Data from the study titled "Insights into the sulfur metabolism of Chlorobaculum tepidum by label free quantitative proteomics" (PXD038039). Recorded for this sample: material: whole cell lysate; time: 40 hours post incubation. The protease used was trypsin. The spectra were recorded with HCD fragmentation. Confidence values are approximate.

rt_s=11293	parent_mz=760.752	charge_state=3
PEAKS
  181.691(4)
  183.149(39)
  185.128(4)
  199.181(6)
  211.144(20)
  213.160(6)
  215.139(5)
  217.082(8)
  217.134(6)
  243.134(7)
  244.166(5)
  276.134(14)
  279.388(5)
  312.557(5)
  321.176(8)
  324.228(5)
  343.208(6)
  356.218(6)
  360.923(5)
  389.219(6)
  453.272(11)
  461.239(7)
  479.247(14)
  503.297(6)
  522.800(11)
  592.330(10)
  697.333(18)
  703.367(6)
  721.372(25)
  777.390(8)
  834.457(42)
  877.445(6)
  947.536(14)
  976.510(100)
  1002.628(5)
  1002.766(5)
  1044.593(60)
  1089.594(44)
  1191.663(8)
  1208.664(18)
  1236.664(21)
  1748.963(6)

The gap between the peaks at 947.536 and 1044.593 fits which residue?
The spacing comes out at 97.057. That corresponds to proline (P), residue mass 97.053.

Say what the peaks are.
y3 321.176, y5 479.247, y6 592.330, y7 721.372, y8 834.457, y9 947.536, y10 1044.593, y10 2+ 522.800, y11 1191.663, b2 213.160, b8 976.510, b9 1089.594, b10 1236.664, y5-H2O 461.239, y7-H2O 703.367, a10 1208.664, int(PI-CO) 183.149, int(PI) 211.144, int(LT) 215.139, int(TD) 217.082, int(IE) 243.134, int(PII) 324.228, int(IIE) 356.218, int(PIIE) 453.272

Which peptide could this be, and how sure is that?
VLRDYLTDLFPIIELGTSSK (confidence 99%)

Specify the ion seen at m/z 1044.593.
The m/z 1044.593 peak is y10, meaning the last 10 residues (PIIELGTSSK), charge 1+.

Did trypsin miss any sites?
The enzyme failed to cut after R3, giving a count of 1.

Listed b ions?
b2, b8, b9 and b10.